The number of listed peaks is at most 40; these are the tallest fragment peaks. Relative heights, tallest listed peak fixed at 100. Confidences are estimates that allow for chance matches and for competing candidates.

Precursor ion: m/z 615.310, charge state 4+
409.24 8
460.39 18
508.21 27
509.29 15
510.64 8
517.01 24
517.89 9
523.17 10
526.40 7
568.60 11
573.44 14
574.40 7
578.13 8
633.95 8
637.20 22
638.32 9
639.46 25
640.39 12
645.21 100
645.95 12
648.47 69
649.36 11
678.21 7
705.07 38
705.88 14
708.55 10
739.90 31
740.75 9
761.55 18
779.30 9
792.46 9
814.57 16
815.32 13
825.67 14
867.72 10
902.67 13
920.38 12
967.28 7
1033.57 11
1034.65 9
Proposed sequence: QLFHPE[Carbamidomethyl]QLISGKEDAANNYAR (confidence 70%)
Ion assignments: y3 at 409.24, b4-H2O or y14+++ at 508.21, y4 at 523.17, b4 at 526.40, y5 at 637.20, y5 M+1 at 638.32, y17+++ or b11-H2O++ at 645.21, y12++ at 648.47, y13++ at 705.07, y19+++ at 739.90, y14++ at 761.55, y7 at 779.30, y15++ at 825.67, b7-NH3 at 920.38, y17++ at 967.28

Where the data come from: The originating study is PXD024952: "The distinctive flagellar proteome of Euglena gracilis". Biological source: Euglena gracilis. Conditions of this sample: strain: Z1; medium: Hutner's medium; material: flagellar fraction. The peptides result from digestion with trypsin. Acquired on LTQ Orbitrap Velos with CID. The fragment scans are low resolution (about ±0.5 m/z).